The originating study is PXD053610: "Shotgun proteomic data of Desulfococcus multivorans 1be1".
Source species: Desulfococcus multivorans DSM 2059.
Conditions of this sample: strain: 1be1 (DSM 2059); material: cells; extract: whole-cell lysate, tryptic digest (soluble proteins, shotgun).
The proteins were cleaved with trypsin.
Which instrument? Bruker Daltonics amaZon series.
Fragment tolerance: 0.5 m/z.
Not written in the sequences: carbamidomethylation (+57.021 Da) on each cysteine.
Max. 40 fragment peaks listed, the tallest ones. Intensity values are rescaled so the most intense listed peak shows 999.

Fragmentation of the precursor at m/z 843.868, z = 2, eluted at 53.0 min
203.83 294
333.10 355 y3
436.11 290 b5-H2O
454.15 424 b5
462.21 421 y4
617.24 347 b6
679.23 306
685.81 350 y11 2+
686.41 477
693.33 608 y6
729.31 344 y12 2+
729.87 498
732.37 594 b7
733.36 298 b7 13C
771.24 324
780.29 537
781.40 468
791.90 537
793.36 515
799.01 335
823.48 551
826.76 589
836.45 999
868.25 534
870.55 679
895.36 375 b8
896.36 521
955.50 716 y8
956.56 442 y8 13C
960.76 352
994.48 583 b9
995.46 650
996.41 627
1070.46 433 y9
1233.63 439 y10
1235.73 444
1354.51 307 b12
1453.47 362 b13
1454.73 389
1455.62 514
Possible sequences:
  GATSHYDYVCAEVSK (0.99)
Modified residues: only the fixed ones
Elemental formula: C72H107N19O26S
Intensity explained: 41%
Bond coverage: 10 of 14
From protein: 6,7-dimethyl-8-ribityllumazine synthase (ribH, S7V7H6)
Organism: Desulfococcus multivorans
Residues the ladder does not order: G1-T3, C10-A11, S14-K15